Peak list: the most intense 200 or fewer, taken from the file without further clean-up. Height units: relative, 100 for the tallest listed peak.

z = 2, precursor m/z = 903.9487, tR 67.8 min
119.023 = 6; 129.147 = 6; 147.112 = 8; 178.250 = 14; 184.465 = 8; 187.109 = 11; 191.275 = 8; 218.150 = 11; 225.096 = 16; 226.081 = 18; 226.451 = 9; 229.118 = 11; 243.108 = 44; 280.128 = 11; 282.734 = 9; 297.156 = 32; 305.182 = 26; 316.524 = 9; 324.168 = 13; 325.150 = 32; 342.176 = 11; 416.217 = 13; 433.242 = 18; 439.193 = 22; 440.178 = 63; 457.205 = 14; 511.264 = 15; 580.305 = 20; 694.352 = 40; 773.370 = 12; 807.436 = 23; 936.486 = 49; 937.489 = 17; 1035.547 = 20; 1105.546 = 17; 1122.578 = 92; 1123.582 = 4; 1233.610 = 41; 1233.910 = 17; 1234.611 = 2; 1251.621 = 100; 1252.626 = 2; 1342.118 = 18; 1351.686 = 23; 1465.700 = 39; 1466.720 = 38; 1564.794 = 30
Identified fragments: 147.112 [y1] | 218.150 [y2] | 305.182 [y3] | 433.242 [y4] | 580.305 [y5] | 694.352 [y6] | 807.436 [y7] | 936.486 [y8] | 1035.547 [y9] | 1122.578 [y10] | 1251.621 [y11] | 1465.700 [y13] | 1564.794 [y14] | 243.108 [b2] | 342.176 [b3] | 457.205 [b4] | 416.217 [y4-NH3] | 1105.546 [y10-NH3] | 1233.610 [y11-H2O] | 225.096 [b2-H2O] | 226.081 [b2-NH3] | 324.168 [b3-H2O] | 325.150 [b3-NH3] | 439.193 [b4-H2O] | 440.178 [b4-NH3] | 187.109 [int SV] | 229.118 [int VE] | 937.489 [y8 isotope] | 1123.582 [y10 isotope] | 1234.611 [y11-H2O isotope] | 1252.626 [y11 isotope]
Peptide: QNVDVESVEINFQSAK
Confidence: 0.99
Not ruled out: -
Modifications: none | Calculated mass: 1805.8796 Da | Share of listed intensity explained: 78% | Bond coverage: 14 of 15 | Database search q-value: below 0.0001 | Observed mass: 1805.883 Da

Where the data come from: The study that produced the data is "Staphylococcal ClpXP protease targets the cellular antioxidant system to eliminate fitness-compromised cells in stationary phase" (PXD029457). The sample was prepared from Staphylococcus aureus. The proteins were cleaved with trypsin. For these measurements the instrument was Orbitrap Fusion Lumos.